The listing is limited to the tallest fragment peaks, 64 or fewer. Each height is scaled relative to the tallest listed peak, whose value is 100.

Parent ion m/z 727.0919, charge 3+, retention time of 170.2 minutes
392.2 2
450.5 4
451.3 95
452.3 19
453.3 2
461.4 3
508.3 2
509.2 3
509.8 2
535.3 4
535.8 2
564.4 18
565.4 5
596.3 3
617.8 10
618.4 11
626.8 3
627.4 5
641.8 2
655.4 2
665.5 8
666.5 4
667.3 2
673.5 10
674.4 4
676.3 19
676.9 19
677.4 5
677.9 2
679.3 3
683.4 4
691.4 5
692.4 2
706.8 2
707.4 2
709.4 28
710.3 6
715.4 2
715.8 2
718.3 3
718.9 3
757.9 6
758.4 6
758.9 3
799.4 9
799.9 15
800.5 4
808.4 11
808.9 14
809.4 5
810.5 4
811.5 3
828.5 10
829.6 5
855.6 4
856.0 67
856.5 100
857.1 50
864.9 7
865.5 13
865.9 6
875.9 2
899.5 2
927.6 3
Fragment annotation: b_1 at 392.2, y_1 at 451.3, y_1 iso1 at 452.3, a_2 at 461.4, y_2 at 564.4, y_2 iso1 at 565.4, b_9-H2O(2+) at 617.8, b_9(2+) at 626.8, b_4-H2O at 655.4, y_3 at 665.5, y_3 iso1 at 666.5, b_4 at 673.5, b_4 iso1 at 674.4, b_10(2+) at 676.3, b_11(2+) at 757.9, b_12-H2O(2+) at 799.4, b_12(2+) at 808.9, y_4 at 828.5, y_4 iso1 at 829.6, b_13-H2O(2+) at 856.5, b_13(2+) at 865.5, y_5 at 927.6
ID: [+304.2071]-SPLAPFTSFVYTIK[+304.2071]
Estimated probability: 0.99
Molecular formula: C93[13C]14H165N17[15N]4O26
Matched intensity: 54%
Precursor neutral mass: 2178.254 Da

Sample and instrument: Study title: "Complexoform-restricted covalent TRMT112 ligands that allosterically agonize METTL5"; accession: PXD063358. The material is from Homo sapiens. Ramos cells treated with competitors (50 µM, 3 h) then alkyne probes (10 µM, 1 h); lysate click-conjugated to biotin-azide, streptavidin-enriched, on-bead trypsin digest, TMT labelled, fractionated; C18 nanoLC, Orbitrap MS3-based TMT quantification. Conditions of this sample: strain: Ramos; material: cells; extract: streptavidin enrichment of probe-labelled proteins (protein-directed ABPP); method: TMT multiplex, MS3, Orbitrap; multiplexed conditions: DMSO or competitors FWG-1A, FWG-1B, FWG-2A, FWG-2B (50 µM, 3 h) followed by alkyne probes FWG-3A, FWG-3B, FWG-4A, FWG-4B (10 µM, 1 h); fraction: 03. Protease for the digest: trypsin. Fragmentation by CID. Fragment tolerance: 0.5 m/z.